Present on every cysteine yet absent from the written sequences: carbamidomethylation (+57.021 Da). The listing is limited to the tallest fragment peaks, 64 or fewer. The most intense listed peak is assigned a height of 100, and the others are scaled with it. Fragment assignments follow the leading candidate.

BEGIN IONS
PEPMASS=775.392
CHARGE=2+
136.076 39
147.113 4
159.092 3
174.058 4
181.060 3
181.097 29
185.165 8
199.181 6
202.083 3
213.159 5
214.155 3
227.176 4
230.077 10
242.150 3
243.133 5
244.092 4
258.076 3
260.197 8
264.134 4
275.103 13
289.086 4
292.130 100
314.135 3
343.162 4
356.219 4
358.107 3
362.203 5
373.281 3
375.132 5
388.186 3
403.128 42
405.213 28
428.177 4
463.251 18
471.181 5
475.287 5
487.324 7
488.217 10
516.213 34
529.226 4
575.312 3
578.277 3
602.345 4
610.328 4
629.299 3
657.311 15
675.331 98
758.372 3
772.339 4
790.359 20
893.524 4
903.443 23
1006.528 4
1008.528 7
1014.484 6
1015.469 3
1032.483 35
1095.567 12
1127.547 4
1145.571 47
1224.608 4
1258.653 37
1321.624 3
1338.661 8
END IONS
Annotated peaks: imm. Y (136.076); y1 (147.113); int. II-CO (199.181); int. QI-CO (214.155); int. II (227.176); int. QI (242.150); int. IE (243.133); a2 (264.134); b2-NH3 (275.103); b2 (292.130); int. PDT (314.135); int. IIE (356.219); y3 (362.203); b3-NH3 (388.186); b3 (405.213); int. PDTN (428.177); y4 (463.251); int. PDTNT (529.226); y5 (578.277); y6 (675.331); y7 (790.359); y8 (903.443); y9-H2O (1014.484); y9 (1032.483); y10 (1145.571); y11 (1258.653)
Suggested sequence: YQIIELDPDTNTK (confidence 99%)
Molecular formula: C68H108N16O25 | Theoretical neutral mass: 1548.7672 Da | Bond coverage: 10 of 12 | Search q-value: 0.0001 | Protein match: EKC/KEOPS complex subunit TPRKB-like (LOC113508099, A0A7E5X2H7) | Residues: 9-21 | Order not shown by the fragments: Y1-Q2, N11-T12

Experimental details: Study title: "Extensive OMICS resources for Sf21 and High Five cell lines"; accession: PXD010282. The study covers Spodoptera frugiperda and Trichoplusia ni. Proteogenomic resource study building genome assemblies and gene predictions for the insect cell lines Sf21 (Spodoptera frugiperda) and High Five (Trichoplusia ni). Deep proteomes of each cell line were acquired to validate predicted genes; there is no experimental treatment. Conditions of this sample: strain: High Five; material: cells; extract: tryptic peptides, high pH reversed-phase prefractionated; method: MaxQuant Andromeda peak list, HCD FTMS. Proteins were proteolysed with trypsin. Fragment peaks have been charge-reduced to 1+ wherever their charge could be determined.